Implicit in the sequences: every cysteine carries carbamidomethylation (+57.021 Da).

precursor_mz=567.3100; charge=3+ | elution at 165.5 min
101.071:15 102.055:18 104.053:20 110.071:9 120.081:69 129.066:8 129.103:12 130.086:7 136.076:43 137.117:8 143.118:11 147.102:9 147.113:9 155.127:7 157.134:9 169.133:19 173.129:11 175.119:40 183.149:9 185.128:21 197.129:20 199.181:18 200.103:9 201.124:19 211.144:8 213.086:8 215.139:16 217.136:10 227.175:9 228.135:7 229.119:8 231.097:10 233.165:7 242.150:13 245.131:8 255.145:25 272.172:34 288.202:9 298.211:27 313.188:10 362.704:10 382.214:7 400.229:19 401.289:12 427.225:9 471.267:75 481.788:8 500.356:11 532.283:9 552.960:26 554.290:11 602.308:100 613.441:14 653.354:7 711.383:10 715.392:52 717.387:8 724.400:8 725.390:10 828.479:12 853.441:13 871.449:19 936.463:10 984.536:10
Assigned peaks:
y1	175.119
y2	272.172
y3	400.229
y4	471.267
y5	602.308
y6	715.392
y7	828.479
b2	200.103
b3	313.188
b8	871.449
b9	984.536
y2-NH3	255.145
b7-H2O	724.400
b7-NH3	725.390
b8-H2O	853.441
a1	101.071
internal AL-CO	157.134
internal SL-CO	173.129
internal AL	185.128
internal LT-H2O	197.129
internal LL-CO	199.181
internal SL	201.124
internal TE-H2O	213.086
internal LT	215.139
internal LM-CO	217.136
internal LL	227.175
internal TE	231.097
internal LQ	242.150
internal LM	245.131
imm(E)	102.055
imm(M)	104.053
Proposed sequence: QALQSLTELLMAQPR isolated at M+1
P(correct): 90%
PTMs: none
Molecular formula: C73H127N21O23S
Monoisotopic mass: 1697.9134 Da
From protein: Condensin-2 complex subunit D3 (NCAPD3, P42695)
Location: 598-612
Taxon: Homo sapiens
Order not fixed by the main ion series: Q1-A2, Q4-E8

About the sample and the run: The biological material was derived from Homo sapiens. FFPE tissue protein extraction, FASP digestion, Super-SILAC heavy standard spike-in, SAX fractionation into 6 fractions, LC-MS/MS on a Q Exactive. Sample details: material: prostate tissue, FFPE radical prostatectomy; method: Super-SILAC spike-in standard, Q Exactive; extract: whole cell protein extract, FASP digest, SAX fractionation. Proteins were subjected to digestion with trypsin. Fragmentation: HCD.